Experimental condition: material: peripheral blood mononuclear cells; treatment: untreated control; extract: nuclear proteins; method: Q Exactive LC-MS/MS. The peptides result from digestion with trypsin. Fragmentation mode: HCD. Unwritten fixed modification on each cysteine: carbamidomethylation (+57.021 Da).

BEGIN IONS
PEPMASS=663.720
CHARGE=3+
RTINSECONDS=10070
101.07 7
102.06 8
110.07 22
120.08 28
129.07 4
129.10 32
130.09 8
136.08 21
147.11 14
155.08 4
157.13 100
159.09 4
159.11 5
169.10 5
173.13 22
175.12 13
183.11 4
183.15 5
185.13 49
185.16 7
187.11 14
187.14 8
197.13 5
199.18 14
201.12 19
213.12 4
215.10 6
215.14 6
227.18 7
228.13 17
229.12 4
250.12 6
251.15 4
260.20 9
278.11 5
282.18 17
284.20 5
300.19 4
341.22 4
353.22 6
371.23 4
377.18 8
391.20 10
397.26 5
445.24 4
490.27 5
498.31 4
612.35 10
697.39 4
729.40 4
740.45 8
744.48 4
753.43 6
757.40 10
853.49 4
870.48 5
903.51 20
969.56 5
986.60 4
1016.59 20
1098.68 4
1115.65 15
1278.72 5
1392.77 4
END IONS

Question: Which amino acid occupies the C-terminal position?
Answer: K, that is, lysine.

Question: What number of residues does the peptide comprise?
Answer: 17 residues.

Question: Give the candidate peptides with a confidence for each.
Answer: {"AIVSILNYVIYKNTHIK": "very strong"}

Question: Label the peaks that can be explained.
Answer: 147.11 y1 | 260.20 y2 | 397.26 y3 | 498.31 y4 | 612.35 y5 | 740.45 y6 | 903.51 y7 | 1016.59 y8 | 1115.65 y9 | 1278.72 y10 | 1392.77 y11 | 753.43 y12²⁺ | 853.49 y14²⁺ | 185.13 b2 | 284.20 b3 | 371.23 b4 | 129.10 y1-H2O | 130.09 y1-NH3 | 353.22 b4-H2O | 157.13 a2 | 159.11 int(VS-CO) | 169.10 int(VS-H2O) | 173.13 int(SI-CO) | 183.11 int(SI-H2O) | 187.11 int(VS) | 199.18 int(IL-CO) | 201.12 int(SI) | 227.18 int(IL) | 228.13 int(LN) | 250.12 int(NY-CO) | 251.15 int(HI) | 278.11 int(NY) | 282.18 int(IVS-H2O) | 300.19 int(IVS) | 341.22 int(ILN) | 377.18 int(NYV) | 391.20 int(LNY) | 490.27 int(LNYV) | 110.07 imm H | 136.08 imm Y

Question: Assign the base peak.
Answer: The ion at m/z 157.13 is a2, corresponding to the first 2 residues (AI), charge 1+, minus CO.

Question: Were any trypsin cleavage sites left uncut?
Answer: The count is 1, after K12.

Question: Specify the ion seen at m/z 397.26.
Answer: The peak at m/z 397.26 is y3: the last 3 residues (HIK), charge 1+.

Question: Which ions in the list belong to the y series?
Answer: y1, y2, y3, y4, y5, y6, y7, y8, y9, y10, y11, y12 and y14.